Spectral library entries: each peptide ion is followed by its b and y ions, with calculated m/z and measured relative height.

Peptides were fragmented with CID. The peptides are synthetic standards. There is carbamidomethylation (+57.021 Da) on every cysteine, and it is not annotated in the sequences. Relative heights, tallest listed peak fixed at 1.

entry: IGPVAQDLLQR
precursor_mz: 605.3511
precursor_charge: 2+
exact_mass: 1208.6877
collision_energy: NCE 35
mz: [268.166, 303.178, 367.234, 416.262, 438.271, 520.298, 529.346, 548.809, 566.330, 644.373, 681.357, 772.431, 794.441, 843.468, 907.525, 942.537, 1035.583, 1039.589, 1096.611]
relInt: [0.020, 0.050, 0.040, 0.080, 0.070, 1.000, 0.070, 0.260, 0.030, 0.120, 0.040, 0.240, 0.040, 0.320, 0.030, 0.030, 0.030, 0.020, 0.020]
ann: ["b3", "y2", "b4", "y3", "b5", "y9^2", "y4", "y10^2", "b6", "y5", "b7", "y6", "b8", "y7", "b9", "y8", "b10", "y9", "y10"]

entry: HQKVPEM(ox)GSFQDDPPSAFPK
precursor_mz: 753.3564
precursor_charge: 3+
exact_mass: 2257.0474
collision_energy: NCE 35
mz: [244.166, 266.125, 372.208, 391.234, 394.220, 433.713, 462.271, 493.288, 505.740, 549.303, 551.264, 579.274, 624.798, 643.303, 646.356, 668.314, 700.817, 719.383, 743.409, 770.343, 834.864, 858.436, 866.419, 883.391, 898.899, 923.440, 932.925, 934.418, 973.463, 996.972, 1007.952, 1010.472, 1061.001, 1101.521, 1157.541, 1248.589, 1392.643, 1515.653]
relInt: [0.080, 0.040, 0.040, 0.040, 0.020, 0.020, 0.030, 0.040, 0.020, 0.020, 0.020, 0.080, 0.030, 0.150, 0.060, 0.040, 0.270, 0.030, 1.000, 0.010, 0.010, 0.150, 0.020, 0.170, 0.010, 0.020, 0.030, 0.070, 0.150, 0.090, 0.250, 0.040, 0.040, 0.080, 0.030, 0.040, 0.020, 0.010]
ann: ["y2", "b2", "y7^2", "y3", "b3", "b7^2", "y4", "b4", "b9^2", "y5", "y10^2", "b10^2", "y11^2", "b11^2", "y6", "y12^2", "b12^2", "b6", "y7", "y14^2", "y15^2", "y8", "b7", "y16^2", "b16^2", "b8", "y17^2", "b17^2", "y9", "y18^2", "b18^2", "b9", "y19^2", "y10", "b10", "y11", "y13", "b13"]

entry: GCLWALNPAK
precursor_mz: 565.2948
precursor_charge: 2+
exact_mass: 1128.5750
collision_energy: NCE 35
mz: [218.059, 315.203, 331.143, 400.227, 429.246, 456.769, 517.223, 536.784, 542.330, 588.260, 613.367, 701.344, 799.446, 815.387, 912.440, 983.477]
relInt: [0.220, 0.310, 0.250, 0.020, 0.560, 0.060, 0.320, 0.110, 0.410, 0.220, 0.610, 0.490, 1.000, 0.260, 0.420, 0.080]
ann: ["b2", "y3", "b3", "y7^2", "y4", "y8^2", "b4", "y9^2", "y5", "b5", "y6", "b6", "y7", "b7", "b8", "b9"]

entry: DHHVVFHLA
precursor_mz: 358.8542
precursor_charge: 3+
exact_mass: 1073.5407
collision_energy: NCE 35
mz: [195.580, 203.139, 245.114, 253.093, 293.671, 294.648, 340.198, 343.205, 390.152, 411.735, 436.712, 480.264, 487.266, 489.220, 493.254, 586.335, 588.289, 735.357]
relInt: [0.020, 0.080, 0.050, 0.050, 0.040, 0.080, 0.040, 0.090, 0.160, 0.050, 1.000, 0.030, 0.250, 0.110, 0.090, 0.100, 0.020, 0.050]
ann: ["b3^2", "y2", "b4^2", "b2", "y5^2", "b5^2", "y3", "y6^2", "b3", "y7^2", "b7^2", "y8^2", "y4", "b4", "b8^2", "y5", "b5", "b6"]

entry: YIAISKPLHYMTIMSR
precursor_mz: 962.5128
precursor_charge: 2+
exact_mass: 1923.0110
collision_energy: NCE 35
mz: [277.155, 348.192, 393.191, 461.276, 519.747, 548.308, 607.323, 624.815, 676.403, 688.862, 732.379, 738.364, 788.921, 824.439, 880.981, 886.540, 901.427, 1023.599, 1038.486, 1151.570, 1186.662, 1248.623, 1317.702, 1376.718, 1463.750, 1531.834, 1576.834, 1647.871]
relInt: [0.020, 0.060, 0.010, 0.020, 0.010, 0.020, 0.020, 0.030, 0.020, 0.040, 0.060, 0.040, 0.060, 0.130, 0.010, 0.010, 0.080, 0.040, 0.080, 0.030, 0.020, 1.000, 0.020, 0.080, 0.160, 0.020, 0.020, 0.020]
ann: ["b2", "b3", "y3", "b4", "y8^2", "b5", "y5", "y10^2", "b6", "y11^2", "y12^2", "y6", "y13^2", "y14^2", "y15^2", "b8", "y7", "b9", "y8", "y9", "b10", "y10", "b11", "y11", "y12", "b13", "y13", "y14"]

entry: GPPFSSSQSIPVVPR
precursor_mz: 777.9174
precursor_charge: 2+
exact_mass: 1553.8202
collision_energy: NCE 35
mz: [272.172, 371.240, 399.203, 486.235, 567.361, 573.267, 660.299, 680.445, 700.880, 749.407, 767.477, 788.357, 875.389, 895.536, 982.568, 988.473, 1069.600, 1156.632, 1184.595, 1283.663, 1400.753]
relInt: [0.080, 0.070, 0.010, 0.020, 1.000, 0.020, 0.010, 0.060, 0.050, 0.040, 0.070, 0.020, 0.030, 0.040, 0.050, 0.430, 0.050, 0.060, 0.070, 0.190, 0.050]
ann: ["y2", "y3", "b4", "b5", "y5", "b6", "b7", "y6", "y13^2", "y14^2", "y7", "b8", "b9", "y8", "y9", "b10", "y10", "y11", "b12", "b13", "y13"]

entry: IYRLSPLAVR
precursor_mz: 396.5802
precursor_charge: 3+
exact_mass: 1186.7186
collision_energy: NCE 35
mz: [173.116, 175.119, 274.187, 277.155, 278.184, 317.190, 321.700, 345.224, 365.716, 422.258, 433.256, 456.293, 457.777, 458.309, 537.825, 546.340, 555.361, 633.372, 642.393, 730.425, 843.509]
relInt: [0.030, 0.020, 0.140, 0.020, 1.000, 0.310, 0.050, 0.730, 0.310, 0.230, 0.040, 0.220, 0.060, 0.240, 0.340, 0.030, 0.440, 0.420, 0.010, 0.050, 0.010]
ann: ["y3^2", "y1", "y2", "b2", "y5^2", "b5^2", "y6^2", "y3", "b6^2", "b7^2", "b3", "y8^2", "b8^2", "y4", "y9^2", "b4", "y5", "b5", "y6", "b6", "b7"]

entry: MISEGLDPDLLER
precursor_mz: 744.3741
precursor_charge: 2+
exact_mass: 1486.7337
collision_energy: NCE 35
mz: [245.132, 304.162, 332.164, 417.246, 429.222, 461.206, 485.764, 514.275, 518.228, 530.330, 578.796, 622.312, 631.312, 645.357, 678.854, 843.392, 857.436, 958.419, 970.520, 1027.542, 1071.503, 1156.584, 1184.587, 1243.616, 1313.629]
relInt: [0.070, 0.060, 0.050, 0.120, 0.020, 0.090, 0.040, 0.040, 0.120, 0.710, 0.020, 0.390, 0.240, 0.070, 0.100, 0.030, 1.000, 0.080, 0.240, 0.570, 0.080, 0.180, 0.060, 0.470, 0.050]
ann: ["b2", "y2", "b3", "y3", "y7^2", "b4", "y8^2", "y9^2", "b5", "y4", "y10^2", "y11^2", "b6", "y5", "y12^2", "b8", "y7", "b9", "y8", "y9", "b10", "y10", "b11", "y11", "b12"]

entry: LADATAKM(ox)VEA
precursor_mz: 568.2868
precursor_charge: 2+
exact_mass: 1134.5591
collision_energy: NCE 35
mz: [185.128, 219.098, 300.155, 371.193, 409.707, 459.242, 465.201, 472.240, 476.226, 511.745, 523.763, 543.277, 593.296, 664.333, 671.372, 765.381, 818.408, 836.418, 917.476, 951.445, 1046.519]
relInt: [0.020, 0.050, 0.030, 0.030, 0.030, 0.090, 0.020, 0.050, 0.020, 0.010, 1.000, 0.060, 0.060, 0.070, 0.010, 0.060, 0.050, 0.030, 0.320, 0.080, 0.010]
ann: ["b2", "y2", "b3", "b4", "b8^2", "b9^2", "y4", "b5", "y9^2", "y10^2", "b10^2", "b6", "y5", "y6", "b7", "y7", "b8", "y8", "b9", "y9", "b10"]

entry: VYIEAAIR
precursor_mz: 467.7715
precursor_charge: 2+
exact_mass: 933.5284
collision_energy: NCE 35
mz: [175.119, 263.139, 288.203, 336.706, 359.240, 376.223, 418.237, 430.277, 505.266, 559.320, 576.303, 647.340, 672.404, 760.424, 835.467]
relInt: [0.030, 0.470, 0.050, 0.110, 0.100, 0.130, 0.030, 0.160, 0.050, 0.390, 0.040, 0.030, 1.000, 0.020, 0.040]
ann: ["y1", "b2", "y2", "y6^2", "y3", "b3", "y7^2", "y4", "b4", "y5", "b5", "b6", "y6", "b7", "y7"]

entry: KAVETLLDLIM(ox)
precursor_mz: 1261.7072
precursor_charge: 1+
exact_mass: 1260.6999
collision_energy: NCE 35
mz: [642.382, 755.466, 834.464, 870.493, 983.577, 1096.661]
relInt: [0.050, 0.160, 0.030, 0.290, 0.500, 1.000]
ann: ["b6", "b7", "y7", "b8", "b9", "b10"]

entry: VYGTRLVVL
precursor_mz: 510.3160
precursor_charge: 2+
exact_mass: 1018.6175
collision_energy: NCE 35
mz: [231.170, 263.139, 320.160, 330.239, 345.700, 379.250, 395.235, 421.208, 443.323, 444.769, 460.782, 577.309, 599.424, 690.393, 700.472, 757.493, 789.462, 888.530, 920.556]
relInt: [0.430, 0.210, 0.020, 0.020, 0.010, 0.020, 0.270, 0.040, 0.030, 0.880, 0.070, 0.050, 0.030, 0.100, 0.030, 0.810, 1.000, 0.440, 0.040]
ann: ["y2", "b2", "b3", "y3", "b6^2", "y7^2", "b7^2", "b4", "y4", "b8^2", "y8^2", "b5", "y5", "b6", "y6", "y7", "b7", "b8", "y8"]